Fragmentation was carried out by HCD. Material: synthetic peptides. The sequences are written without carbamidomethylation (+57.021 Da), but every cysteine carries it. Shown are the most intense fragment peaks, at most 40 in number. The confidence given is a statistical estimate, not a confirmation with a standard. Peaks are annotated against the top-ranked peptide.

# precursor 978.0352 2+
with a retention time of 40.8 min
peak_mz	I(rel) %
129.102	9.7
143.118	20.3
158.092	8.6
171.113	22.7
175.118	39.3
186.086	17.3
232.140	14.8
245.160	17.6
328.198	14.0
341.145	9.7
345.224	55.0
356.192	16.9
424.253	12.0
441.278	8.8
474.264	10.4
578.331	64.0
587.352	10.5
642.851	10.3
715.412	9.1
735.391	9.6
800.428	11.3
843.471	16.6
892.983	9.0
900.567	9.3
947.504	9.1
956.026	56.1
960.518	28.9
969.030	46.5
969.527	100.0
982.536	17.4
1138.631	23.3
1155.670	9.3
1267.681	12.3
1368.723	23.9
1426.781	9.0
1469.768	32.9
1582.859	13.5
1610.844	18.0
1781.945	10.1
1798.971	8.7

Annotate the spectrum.
- 175.118: y1
- 232.140: y2
- 345.224: y3
- 474.264: y4
- 587.352: y5
- 715.412: y6
- 843.471: y7
- 1155.670: y10
- 578.331: y10++
- 642.851: y11++
- 892.983: y16++
- 171.113: b2
- 356.192: b4
- 1368.723: b13
- 1610.844: b15
- 158.092: y1-NH3
- 328.198: y3-NH3
- 982.536: y8-NH3
- 1138.631: y10-NH3
- 1267.681: y11-NH3
- 1469.768: y13-NH3
- 735.391: y13-NH3++
- 1582.859: y14-NH3
- 143.118: a2
- 969.030: prec-H2O++
- 969.527: prec-NH3++
- 186.086: internal GQ

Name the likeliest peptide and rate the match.
GLGQLTTEGVRQQLELGR
How sure: almost certain, 99%

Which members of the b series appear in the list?
b2, b4, b13 and b15.

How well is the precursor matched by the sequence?
We calculate m/z 978.0371, so the error is -1.9 ppm.

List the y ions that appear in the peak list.
y1, y2, y3, y4, y5, y6, y7, y10, y11 and y16.